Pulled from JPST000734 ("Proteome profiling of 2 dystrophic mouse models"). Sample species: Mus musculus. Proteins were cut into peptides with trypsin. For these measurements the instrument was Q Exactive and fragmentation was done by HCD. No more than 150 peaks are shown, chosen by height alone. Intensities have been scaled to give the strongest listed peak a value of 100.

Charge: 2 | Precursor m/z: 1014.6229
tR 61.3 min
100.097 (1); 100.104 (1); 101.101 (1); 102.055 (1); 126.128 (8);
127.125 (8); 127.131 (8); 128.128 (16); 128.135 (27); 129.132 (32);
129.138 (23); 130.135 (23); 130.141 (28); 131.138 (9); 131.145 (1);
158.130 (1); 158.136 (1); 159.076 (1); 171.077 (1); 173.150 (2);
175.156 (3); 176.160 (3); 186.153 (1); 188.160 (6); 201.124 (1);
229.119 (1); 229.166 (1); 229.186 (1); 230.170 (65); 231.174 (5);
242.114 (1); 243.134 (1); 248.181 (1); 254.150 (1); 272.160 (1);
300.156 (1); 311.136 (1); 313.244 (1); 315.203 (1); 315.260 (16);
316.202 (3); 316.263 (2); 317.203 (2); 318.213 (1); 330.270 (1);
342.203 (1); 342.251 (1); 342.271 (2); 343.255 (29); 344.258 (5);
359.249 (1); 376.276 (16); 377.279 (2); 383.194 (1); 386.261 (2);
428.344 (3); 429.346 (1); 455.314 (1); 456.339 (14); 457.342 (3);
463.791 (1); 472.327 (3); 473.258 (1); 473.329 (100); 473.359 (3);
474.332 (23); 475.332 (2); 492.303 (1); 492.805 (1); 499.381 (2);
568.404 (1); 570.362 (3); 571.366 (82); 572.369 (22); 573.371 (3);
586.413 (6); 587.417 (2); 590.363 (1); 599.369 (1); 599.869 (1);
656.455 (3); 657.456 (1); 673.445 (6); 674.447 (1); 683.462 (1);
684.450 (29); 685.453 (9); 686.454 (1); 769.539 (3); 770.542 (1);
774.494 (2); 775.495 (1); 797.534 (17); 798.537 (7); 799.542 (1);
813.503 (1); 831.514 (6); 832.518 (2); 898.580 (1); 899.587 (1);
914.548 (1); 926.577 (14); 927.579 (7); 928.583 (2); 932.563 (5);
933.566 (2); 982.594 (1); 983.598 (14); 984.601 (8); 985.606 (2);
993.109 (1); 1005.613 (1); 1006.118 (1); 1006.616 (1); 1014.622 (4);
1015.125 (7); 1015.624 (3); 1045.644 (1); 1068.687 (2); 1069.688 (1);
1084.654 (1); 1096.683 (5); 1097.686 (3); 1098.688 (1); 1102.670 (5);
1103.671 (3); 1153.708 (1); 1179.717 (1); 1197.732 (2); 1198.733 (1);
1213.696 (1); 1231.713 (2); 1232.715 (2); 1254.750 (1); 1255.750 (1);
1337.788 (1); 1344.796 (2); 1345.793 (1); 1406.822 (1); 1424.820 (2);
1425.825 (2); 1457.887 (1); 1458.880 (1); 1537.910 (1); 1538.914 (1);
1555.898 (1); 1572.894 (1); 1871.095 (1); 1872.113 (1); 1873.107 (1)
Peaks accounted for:
ion	m/z
y2	473.329
b3	571.366
cleaved tag	230.170
reporter ion	129.132
b1	343.255
b4	684.450
reporter ion	130.141
reporter ion	128.135
reporter ion	130.135
reporter ion	129.138
y2 isotope	474.332
b3 isotope	572.369
b5	797.534
y1	376.276
a1	315.260
reporter ion	128.128
b6	926.577
b2	456.339
b7	983.598
b4 isotope	685.453
reporter ion	131.138
reporter ion	127.131
reporter ion	126.128
reporter ion	127.125
b7 isotope	984.601
parent 2+ isotope	1015.125
b6 isotope	927.579
b5 isotope	798.537
y6	831.514
y3	586.413
y4	673.445
cleaved tag isotope	231.174
y7	932.563
b8	1096.683
y9	1102.670
b1 isotope	344.258
parent 2+	1014.622
parent 2+ 2nd isotope	1015.624
a2	428.344
b2 isotope	457.342
a5	769.539
y9 isotope	1103.671
a4	656.455
b8 isotope	1097.686
b3 2nd isotope	573.371
y1 isotope	377.279
y7 isotope	933.566
y6 isotope	832.518
y5	774.494
y10	1231.713
a1 isotope	316.263
y10 isotope	1232.715
a8	1068.687
y2 2nd isotope	475.332
b9	1197.732
b7 2nd isotope	985.606
b12-H2O	1424.820
b6 2nd isotope	928.583
b12-H2O isotope	1425.825
y11	1344.796
y3 isotope	587.417
a5 isotope	770.542
int(LDL)	342.203
parent-NH3 2+	1006.118
b5 2nd isotope	799.542
b4 2nd isotope	686.454
a6	898.580
b11-H2O	1337.788
b13-H2O	1537.910
y4 isotope	674.447
b9 isotope	1198.733
int(LD)	229.119
y12	1457.887
y12 isotope	1458.880
b13-H2O isotope	1538.914
a6 isotope	899.587
y8	1045.644
int(TG)	159.076
int(LEG)	300.156
a4 isotope	657.456
int(GLT)	272.160
int(LE)	243.134
a8 isotope	1069.688
reporter ion	131.145
y11 isotope	1345.793
y5 isotope	775.495
y3-H2O	568.404
b10	1254.750
int(GLT-H2O)	254.150
a2 isotope	429.346
b8 2nd isotope	1098.688
int(SL)	201.124
b9-H2O	1179.717
y10-H2O	1213.696
parent-H2O 2+	1005.613
y13	1572.894
parent-NH3 2+ isotope	1006.616
y9-H2O	1084.654
y7-H2O	914.548
b10 isotope	1255.750
y1-NH3	359.249
y6-H2O	813.503
E immonium	102.055
Assignment: (+229.16)-LLDLLEGLTGTSLPK(+229.16), 0.99
Mods: a TMT 6/10/11-plex tag on the N-terminus and a TMT 6/10/11-plex tag on K15
Calculated monoisotopic mass: 2027.2284 Da
Share of listed intensity explained: 93%
Bond coverage: 14 of 14
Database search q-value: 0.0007
Observed mass: 2027.231 Da